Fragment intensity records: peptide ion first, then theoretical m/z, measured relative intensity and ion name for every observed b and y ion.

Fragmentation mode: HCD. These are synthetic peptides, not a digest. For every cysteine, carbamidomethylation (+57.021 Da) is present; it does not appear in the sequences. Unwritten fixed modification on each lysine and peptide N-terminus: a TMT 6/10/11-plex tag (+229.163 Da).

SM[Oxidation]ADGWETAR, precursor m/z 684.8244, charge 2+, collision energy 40
175.12 57 y1
246.16 17 y2
317.20 19 b1
347.20 29 y3
476.25 7 y4
650.30 6 b4
662.33 6 y5
707.32 7 b5
719.35 100 y6
834.37 6 y7
893.40 3 b6
905.41 15 y8

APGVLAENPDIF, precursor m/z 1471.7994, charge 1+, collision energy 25
301.21 19 b1
398.26 1 b2
455.28 3 b3
491.25 5 y4
554.35 21 b4
605.29 3 y5
667.43 33 b5
734.34 1 y6
738.47 27 b6
867.51 54 b7
918.46 3 y8
981.56 100 b8
1078.61 5 b9
1171.60 59 y11
1193.64 46 b10
1306.72 44 b11

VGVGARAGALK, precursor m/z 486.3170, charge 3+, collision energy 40
245.18 3 y2^2+
329.24 29 b1
376.28 100 y1
385.25 28 b6^2+
386.26 34 b2
422.78 3 y6^2+
484.80 9 b9^2+
485.33 30 b3
486.81 30 y8^2+
489.36 46 y2
541.34 10 b10^2+
542.35 44 b4
560.40 22 y3
564.86 46 y10^2+
613.39 24 b5
617.42 49 y4
688.46 37 y5

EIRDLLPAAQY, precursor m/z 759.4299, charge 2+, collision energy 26
182.08 1 y1
310.14 7 y2
359.21 3 b1
381.18 4 y3
472.30 1 b2
485.30 9 b6^2+
533.83 6 b7^2+
549.27 32 y5
569.35 14 b8^2+
604.86 32 b9^2+
662.35 3 y6
668.89 100 b10^2+
743.42 11 b4
775.43 2 y7
856.51 5 b5
969.59 46 b6
1046.56 1 y9
1137.68 12 b8
1159.65 7 y10
1208.72 31 b9
1336.78 2 b10

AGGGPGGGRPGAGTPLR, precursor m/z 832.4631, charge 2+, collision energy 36
175.12 100 y1
301.21 29 b1
358.23 12 b2
385.26 25 y3
415.25 17 b3
448.75 4 b9^2+
472.27 25 b4
486.30 4 y4
543.32 4 y5
596.83 8 y13^2+
625.34 8 y14^2+
626.35 12 b6
640.34 8 b14^2+
653.85 4 y15^2+
682.36 8 y16^2+
683.37 4 b7
688.87 4 b15^2+
740.39 8 b8
745.41 38 b16^2+
768.44 75 y8
896.49 33 b9
1279.67 4 b14
1489.81 12 b16

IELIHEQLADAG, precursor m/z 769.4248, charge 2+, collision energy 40
147.08 4 y2
343.25 9 b1
472.30 43 b2
482.79 65 b6^2+
546.82 45 b7^2+
585.38 78 b3
603.36 3 b8^2+
696.39 2 b10^2+
698.46 100 b4
835.52 8 b5
964.57 4 b6

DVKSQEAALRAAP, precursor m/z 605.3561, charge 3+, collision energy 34
116.07 20 y1
187.11 5 y2
345.20 19 b1
401.27 9 b3^2+
414.25 2 y4
444.27 5 b2
444.78 6 b4^2+
508.81 12 b5^2+
527.33 2 y5
573.33 100 b6^2+
598.37 5 y6
608.85 23 b7^2+
644.37 41 b8^2+
669.40 12 y7
685.90 7 y11^2+
700.91 11 b9^2+
735.44 21 y12^2+
798.45 5 y8
850.00 2 b12^2+
926.51 3 y9
1013.54 4 y10

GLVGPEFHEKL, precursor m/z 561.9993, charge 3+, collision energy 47
287.19 38 b1
378.23 15 y4^2+
400.28 98 b2
451.77 1 y5^2+
489.36 49 y2
499.34 59 b3
556.37 100 b4
618.40 39 y3
653.42 2 b5
755.46 21 y4
782.46 33 b6
902.53 7 y5
929.53 7 b7